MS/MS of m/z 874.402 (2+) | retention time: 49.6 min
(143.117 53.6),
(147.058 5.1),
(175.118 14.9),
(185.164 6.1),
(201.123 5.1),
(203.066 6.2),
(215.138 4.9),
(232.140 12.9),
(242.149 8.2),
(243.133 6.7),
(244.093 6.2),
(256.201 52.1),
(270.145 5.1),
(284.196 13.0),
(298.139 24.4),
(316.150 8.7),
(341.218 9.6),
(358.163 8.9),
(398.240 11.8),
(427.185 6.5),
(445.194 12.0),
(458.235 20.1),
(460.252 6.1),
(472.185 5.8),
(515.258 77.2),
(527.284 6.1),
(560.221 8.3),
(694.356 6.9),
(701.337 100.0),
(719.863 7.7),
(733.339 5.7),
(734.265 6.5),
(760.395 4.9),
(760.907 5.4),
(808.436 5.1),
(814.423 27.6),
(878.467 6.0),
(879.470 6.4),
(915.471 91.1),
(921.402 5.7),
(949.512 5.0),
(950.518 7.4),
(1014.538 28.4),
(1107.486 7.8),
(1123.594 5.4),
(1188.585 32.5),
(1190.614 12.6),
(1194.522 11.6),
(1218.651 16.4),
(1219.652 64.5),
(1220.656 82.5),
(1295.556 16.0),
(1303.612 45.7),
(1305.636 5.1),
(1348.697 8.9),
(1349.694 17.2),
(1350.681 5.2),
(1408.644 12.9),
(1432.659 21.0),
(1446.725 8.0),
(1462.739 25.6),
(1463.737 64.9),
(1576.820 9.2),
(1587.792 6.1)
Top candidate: DSLEDC[Propionamide]VTIWGPEGR
Estimated confidence: highly likely
PTMs: propionamide on C6
Formula: C74H114N20O27S
Calculated mass: 1746.7883 Da
Intensity explained: 47%
Source protein: C-type mannose receptor 2 (MRC2, Q9UBG0)
Position in protein: 476-490
Species: Homo sapiens
Precursor neutral mass: 1746.789 Da
Residues whose order the peaks leave open: D1-S2, P12-E13
Explained peaks: 175.118 [y1] | 201.123 [internal SL] | 203.066 [b2] | 215.138 [internal TI] | 232.140 [y2] | 243.133 [internal LE] | 298.139 [b3-H2O] | 316.150 [b3] | 358.163 [internal LED] | 427.185 [b4-H2O] | 445.194 [b4] | 458.235 [y4] | 515.258 [y5] | 560.221 [b5] | 701.337 [y6] | 734.265 [b6] | 814.423 [y7] | 915.471 [y8] | 1014.538 [y9] | 1188.585 [y10] | 1303.612 [y11] | 1432.659 [y12]

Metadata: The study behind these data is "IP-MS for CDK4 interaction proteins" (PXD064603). The biological source of the sample is Homo sapiens. Conditions of this sample: strain: HEK-293T; material: cells; genotype: Flag empty vector; treatment: anti-Flag immunoprecipitation; time: 48 h after transfection; extract: Flag M2-agarose pull-down, SDS-PAGE. Enzymatic digestion was performed using trypsin. Acquisition details: instrument Orbitrap Fusion Lumos, fragmentation HCD.